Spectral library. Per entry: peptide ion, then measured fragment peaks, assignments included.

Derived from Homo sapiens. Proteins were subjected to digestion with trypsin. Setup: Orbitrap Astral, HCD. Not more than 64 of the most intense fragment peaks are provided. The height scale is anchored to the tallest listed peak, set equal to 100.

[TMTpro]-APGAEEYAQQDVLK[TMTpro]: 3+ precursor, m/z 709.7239
136.0755 : 92 = immonium Y
183.0757 : 4 = AE-H2O internal
200.1029 : 15 = AQ internal
201.0864 : 4 = AE internal
207.1123 : 6 = YA-CO internal
226.0821 : 4
230.1700 : 7
233.1789 : 4
235.1076 : 6 = YA internal
239.1133 : 5
240.0976 : 13
241.0814 : 4 = EE-H2O internal
244.0919 : 11 = QD internal
257.1231 : 5 = QQ internal
259.0920 : 10 = EE internal
293.1125 : 4 = EY internal
301.1841 : 10
305.2136 : 10 = cleaved tag
311.1348 : 4
338.0979 : 4
343.1612 : 5 = QDV internal
348.2569 : 12 = a1
354.1400 : 9
355.1268 : 29
363.1659 : 4 = YAQ internal
365.7061 : 12
372.1512 : 7 = QQD internal
375.2490 : 9
376.2514 : 91 = b1
388.2864 : 5
409.1411 : 5
426.1691 : 11
430.2281 : 14
443.1865 : 5 = AQQD internal
444.7771 : 3 = y5-H2O^2
450.3149 : 8
451.3200 : 81 = y1
484.2042 : 11 = PGAEE internal
508.8056 : 4 = y6-H2O^2
511.7577 : 5
530.3246 : 17 = b3
563.3998 : 5
564.4043 : 85 = y2
573.3722 : 4 = a4
600.3575 : 4
601.3633 : 42 = b4
647.2664 : 5 = PGAEEY internal
663.4711 : 23 = y3
702.4109 : 5 = a5
718.3054 : 4
729.4012 : 4
730.4062 : 37 = b5
778.4982 : 27 = y4
831.4537 : 8 = a6
846.3591 : 3
858.4460 : 7
859.4490 : 100 = b6
889.5319 : 7 = y5-NH3
906.5582 : 12 = y5
994.5173 : 6 = a7
1022.5130 : 28 = b7
1034.6223 : 3 = y6
1093.5474 : 18 = b8
1221.6089 : 3 = b9
Chance of being right: 0.99

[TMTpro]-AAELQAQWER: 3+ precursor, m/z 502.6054
155.0808 : 4
158.0923 : 3 = y1-NH3
159.0914 : 7 = immonium W
171.0762 : 4
175.1185 : 17 = y1
197.1277 : 3
200.1024 : 5 = QA internal
230.1688 : 3
232.1767 : 3
233.1802 : 8
242.1489 : 8 = LQ internal
287.1371 : 3 = y2-NH3
298.1182 : 5
300.6485 : 3 = y4-H2O^2
304.1613 : 7 = y2
305.2130 : 5 = cleaved tag
311.1346 : 3
315.1436 : 2 = QW internal
322.2068 : 5
376.2504 : 18 = b1
386.1804 : 3 = AQW internal
390.3017 : 4
400.1952 : 3 = y6-H2O^2
418.2989 : 5
447.2882 : 25 = b2
451.3203 : 6
473.2137 : 4 = y3-NH3
474.7454 : 3
490.2410 : 17 = y3
544.3571 : 8
547.3370 : 4
548.3365 : 12 = a3
564.3636 : 4
575.3292 : 6
576.3306 : 100 = b3
600.2894 : 5 = y4-H2O
601.2740 : 5 = y4-NH3
618.2980 : 16 = y4
643.4066 : 3
661.4190 : 5 = a4
671.4142 : 3
672.4429 : 8
672.9381 : 11
673.4354 : 13
674.9437 : 7
676.4420 : 8
687.3985 : 4
689.3347 : 46 = y5
689.4132 : 16 = b4
704.8798 : 9
723.6211 : 3
799.3857 : 5 = y6-H2O
800.3654 : 15 = y6-NH3
817.3970 : 20 = y6
817.4750 : 3 = b5
927.5797 : 2
1180.7428 : 4
1182.7366 : 5
1184.7311 : 7
1190.7538 : 7
1192.7550 : 4
1194.7581 : 4
1196.7628 : 5
1200.7284 : 3
Chance of being right: 0.99

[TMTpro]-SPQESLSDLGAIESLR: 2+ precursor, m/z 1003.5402
120.0812 : 9
158.0950 : 8 = y1-NH3
175.1175 : 15 = y1
181.0964 : 8
230.1089 : 10
233.1802 : 12
273.1357 : 13
285.0875 : 9
288.2040 : 9 = y2
328.1132 : 12
348.2531 : 8
358.2101 : 9 = y3-NH3
392.2446 : 27 = b1
402.1763 : 9
439.2192 : 9
449.2241 : 22
453.2537 : 11
462.2679 : 11
496.1827 : 15
504.2777 : 9 = y4
529.7877 : 9
617.3552 : 8 = b3
638.2766 : 9
674.3486 : 11
712.8729 : 14
745.4149 : 9 = y7
774.3174 : 10
858.5007 : 67 = y8
870.7836 : 40
902.4387 : 9
923.0903 : 100
981.5384 : 14
985.5018 : 11
994.5289 : 32 = parent-H2O^2
1035.3173 : 9
1063.0005 : 19
1079.5686 : 8
1102.4808 : 10
1130.5764 : 12 = b8-H2O
1173.6376 : 14 = y11
1231.5913 : 13
1234.0477 : 13
1260.6897 : 26 = y12
1264.6383 : 9
1279.6449 : 8
1307.7234 : 11
1335.5015 : 10
1373.6710 : 9
1389.7275 : 9 = b11
1394.6523 : 29
1571.7625 : 13
1590.7236 : 8
1614.8232 : 22 = y15
1688.1494 : 9
1771.7852 : 14
1785.9265 : 10
1816.9451 : 12
1827.9117 : 26
1829.9312 : 13
1844.9830 : 21
1846.9562 : 25
1850.9398 : 8
1850.9980 : 19
1851.9454 : 19
Chance of being right: 0.99